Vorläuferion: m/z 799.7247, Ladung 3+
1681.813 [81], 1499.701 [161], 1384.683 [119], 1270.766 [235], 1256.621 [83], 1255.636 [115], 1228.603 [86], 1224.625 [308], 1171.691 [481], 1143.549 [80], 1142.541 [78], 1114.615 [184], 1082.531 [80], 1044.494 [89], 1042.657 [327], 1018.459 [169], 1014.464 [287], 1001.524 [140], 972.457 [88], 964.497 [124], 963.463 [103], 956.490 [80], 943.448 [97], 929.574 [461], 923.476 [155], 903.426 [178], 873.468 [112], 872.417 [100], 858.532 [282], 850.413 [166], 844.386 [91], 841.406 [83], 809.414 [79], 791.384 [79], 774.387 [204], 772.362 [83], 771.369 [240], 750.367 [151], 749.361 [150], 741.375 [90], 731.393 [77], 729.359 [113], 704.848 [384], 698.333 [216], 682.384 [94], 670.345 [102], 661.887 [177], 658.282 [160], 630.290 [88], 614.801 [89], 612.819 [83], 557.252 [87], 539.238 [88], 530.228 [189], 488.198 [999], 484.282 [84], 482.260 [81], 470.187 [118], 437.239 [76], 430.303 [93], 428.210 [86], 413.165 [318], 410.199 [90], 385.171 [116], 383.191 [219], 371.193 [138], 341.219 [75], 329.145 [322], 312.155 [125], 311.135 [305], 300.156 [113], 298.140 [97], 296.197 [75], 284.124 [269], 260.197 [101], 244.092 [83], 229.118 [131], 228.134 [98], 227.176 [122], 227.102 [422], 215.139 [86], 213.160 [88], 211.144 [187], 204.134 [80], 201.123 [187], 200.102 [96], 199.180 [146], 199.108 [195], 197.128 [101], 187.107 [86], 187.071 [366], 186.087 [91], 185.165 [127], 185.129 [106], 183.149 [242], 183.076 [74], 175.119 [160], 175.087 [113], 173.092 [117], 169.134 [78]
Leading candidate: [-17.0265]-QSLAM[+15.9949]QLNEKLEDVTPLPEGEG - 99%
Modifications: cyclisation to pyroglutamate on the N-terminus and oxidation on M5 | Theoretical neutral mass: 2396.1417 Da | Share of listed intensity explained: 30% | Bond coverage: 13 of 21
Ions assigned: 187.071 is y2-H2O | 244.092 is y3-H2O | 284.124 is PEG internal | 312.155 is b3 | 383.191 is b4 | 413.165 is PEGE internal | 437.239 is PLPE internal | 470.187 is y5-H2O | 488.198 is y5 | 530.228 is b5 | 630.290 is a6 | 658.282 is b6 | 698.333 is y7 | 771.369 is b7 | 791.384 is b14-NH3++ | 841.406 is b15-H2O++ | 850.413 is b15++ | 1014.464 is b9 | 1142.541 is b10 | 1143.549 is y21++ | 1255.636 is b11 | 1384.683 is b12 | 1499.701 is b13 | 1681.813 is b15-H2O

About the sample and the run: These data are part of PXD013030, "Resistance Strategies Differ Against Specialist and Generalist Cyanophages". Experimental condition: organism: Synechococcus; treatment: cyanophage infection. Cleaved with trypsin. Instrument: Q Exactive, HCD.